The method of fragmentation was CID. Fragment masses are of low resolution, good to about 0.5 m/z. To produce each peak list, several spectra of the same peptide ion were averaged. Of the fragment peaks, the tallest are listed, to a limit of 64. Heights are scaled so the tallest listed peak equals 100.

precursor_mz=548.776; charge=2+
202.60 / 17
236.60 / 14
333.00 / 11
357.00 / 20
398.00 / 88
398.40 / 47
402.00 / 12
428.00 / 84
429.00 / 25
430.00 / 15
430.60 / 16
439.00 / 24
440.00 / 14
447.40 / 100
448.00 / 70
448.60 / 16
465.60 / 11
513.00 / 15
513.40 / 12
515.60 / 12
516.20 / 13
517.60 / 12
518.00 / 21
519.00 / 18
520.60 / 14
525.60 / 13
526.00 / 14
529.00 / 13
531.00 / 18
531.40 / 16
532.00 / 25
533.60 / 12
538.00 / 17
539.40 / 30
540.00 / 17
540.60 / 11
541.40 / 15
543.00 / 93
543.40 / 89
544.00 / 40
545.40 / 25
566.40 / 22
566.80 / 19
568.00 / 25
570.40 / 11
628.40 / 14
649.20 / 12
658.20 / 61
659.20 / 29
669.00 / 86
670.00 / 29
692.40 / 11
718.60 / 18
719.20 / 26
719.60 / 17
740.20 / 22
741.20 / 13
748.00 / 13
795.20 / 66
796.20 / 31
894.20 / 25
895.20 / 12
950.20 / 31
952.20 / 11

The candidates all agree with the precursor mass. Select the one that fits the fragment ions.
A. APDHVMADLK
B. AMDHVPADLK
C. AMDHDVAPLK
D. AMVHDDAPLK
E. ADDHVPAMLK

Candidate D. Match counts for b and y ions: 3 for A, 6 for B, 10 for C, 14 for D and 7 for E.

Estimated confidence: 0.99
Fragment annotation: y_3 357.00; y_4 428.00; y_5 543.00; y_6 658.20; y_7 795.20; y_7^2 398.00; y_8 894.20; y_8^2 447.40; b_4 439.00; b_6 669.00; b_7 740.20; b_9 950.20; y_4+i 429.00; y_6+i 659.20; b_6+i 670.00; b_7+i 741.20; y_7+i 796.20; y_8+i 895.20